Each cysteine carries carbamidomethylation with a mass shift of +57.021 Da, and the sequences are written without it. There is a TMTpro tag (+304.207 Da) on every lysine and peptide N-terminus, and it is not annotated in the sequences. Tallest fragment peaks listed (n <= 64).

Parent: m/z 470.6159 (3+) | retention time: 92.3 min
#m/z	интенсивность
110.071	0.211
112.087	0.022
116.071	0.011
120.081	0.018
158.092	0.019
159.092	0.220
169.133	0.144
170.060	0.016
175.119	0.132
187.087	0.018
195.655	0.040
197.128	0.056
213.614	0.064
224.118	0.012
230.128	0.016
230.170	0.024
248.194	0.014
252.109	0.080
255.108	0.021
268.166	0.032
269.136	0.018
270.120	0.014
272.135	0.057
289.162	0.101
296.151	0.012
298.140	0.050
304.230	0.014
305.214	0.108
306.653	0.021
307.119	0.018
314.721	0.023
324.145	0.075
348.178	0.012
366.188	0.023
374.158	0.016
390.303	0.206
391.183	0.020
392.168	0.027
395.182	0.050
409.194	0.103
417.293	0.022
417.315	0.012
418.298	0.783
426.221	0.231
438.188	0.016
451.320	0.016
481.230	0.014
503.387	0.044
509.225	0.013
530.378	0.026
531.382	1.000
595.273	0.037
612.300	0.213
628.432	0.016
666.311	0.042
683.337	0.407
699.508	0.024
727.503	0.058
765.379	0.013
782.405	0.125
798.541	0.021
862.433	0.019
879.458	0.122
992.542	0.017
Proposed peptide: ILPVAWHNR
Certainty: 99%
Mass error: -0.4 ppm
Share of listed intensity explained: 91%
Bond coverage: 8 of 8
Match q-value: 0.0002
Protein match: Lactadherin (MFGE8, Q08431)
Location: 369-377
Organism: Homo sapiens
Stretches of unproven order: none
Labelled peaks:
ion	m/z
immonium H	110.071
immonium R-NH3	112.087
y1-NH3	158.092
immonium W	159.092
internal PV-CO	169.133
y1	175.119
internal PV	197.128
y3^2+	213.614
internal HN	252.109
internal PVA	268.166
y2-NH3	272.135
y2	289.162
internal WH-CO	296.151
y4-NH3^2+	298.140
whole tag	305.214
y4^2+	306.653
internal WH	324.145
a1	390.303
internal AWH	395.182
y3-NH3	409.194
b1	418.298
y3	426.221
internal WHN	438.188
a2	503.387
internal AWHN	509.225
b2	531.382
y4-NH3	595.273
y4	612.300
b3	628.432
y5-NH3	666.311
y5	683.337
a4	699.508
b4	727.503
y6-NH3	765.379
y6	782.405
b5	798.541
y7-NH3	862.433
y7	879.458
y8	992.542

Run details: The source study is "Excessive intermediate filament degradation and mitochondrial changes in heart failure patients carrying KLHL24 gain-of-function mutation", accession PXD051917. The biological source of the sample is Homo sapiens. The proteins had been digested by trypsin. Acquired on Orbitrap Exploris 480 with HCD.